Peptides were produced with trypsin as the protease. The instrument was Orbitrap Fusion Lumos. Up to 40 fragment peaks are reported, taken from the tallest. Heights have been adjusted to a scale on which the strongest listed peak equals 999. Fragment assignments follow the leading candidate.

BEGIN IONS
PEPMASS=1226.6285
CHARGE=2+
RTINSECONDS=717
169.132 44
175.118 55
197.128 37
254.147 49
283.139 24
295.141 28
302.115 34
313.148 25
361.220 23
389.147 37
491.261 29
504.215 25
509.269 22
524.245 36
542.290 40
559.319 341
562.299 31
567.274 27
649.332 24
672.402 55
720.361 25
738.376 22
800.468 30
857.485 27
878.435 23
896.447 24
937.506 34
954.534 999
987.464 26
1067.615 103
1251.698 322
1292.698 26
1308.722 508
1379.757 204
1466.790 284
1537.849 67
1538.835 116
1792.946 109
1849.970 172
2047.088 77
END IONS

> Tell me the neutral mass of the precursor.
Mass (neutral) 2451.242 Da, computed as (m/z − 1.00728) × 2.

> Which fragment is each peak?
175.118: y1 +R, 361.220: y3 +SV, 559.319: y5 +PT, 672.402: y6 +L, 800.468: y8 +GA, 857.485: y9 +G, 954.534: y10 +P, 1067.615: y11 +L, 1251.698: y13 +PS, 1308.722: y14 +G, 1379.757: y15 +A, 1466.790: y16 +S, 1792.946: y20, 1849.970: y21 +G, 504.215: b5, 542.290: y5-17, 937.506: y10-17, 302.115: b3-18, 389.147: b4-18, 169.132: int. PV-28, 197.128: int. PV, 254.147: int. PVG, 283.139: int. PGGA, 313.148: int. GPGT, 509.269: int. PVGPGT

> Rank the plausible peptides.
MTSSPVGPGTASAGPSLPGGALPTSVR - 99%

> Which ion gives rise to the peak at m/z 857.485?
The signal at m/z 857.485 corresponds to y9, namely the last 9 residues (GGALPTSVR), charge 1+.

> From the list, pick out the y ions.
y1, y3, y5, y6, y8, y9, y10, y11, y13, y14, y15, y16, y20 and y21.

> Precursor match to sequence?
The error is -0.1 ppm, given a calculated m/z of 1226.6287.

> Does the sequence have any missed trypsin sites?
No.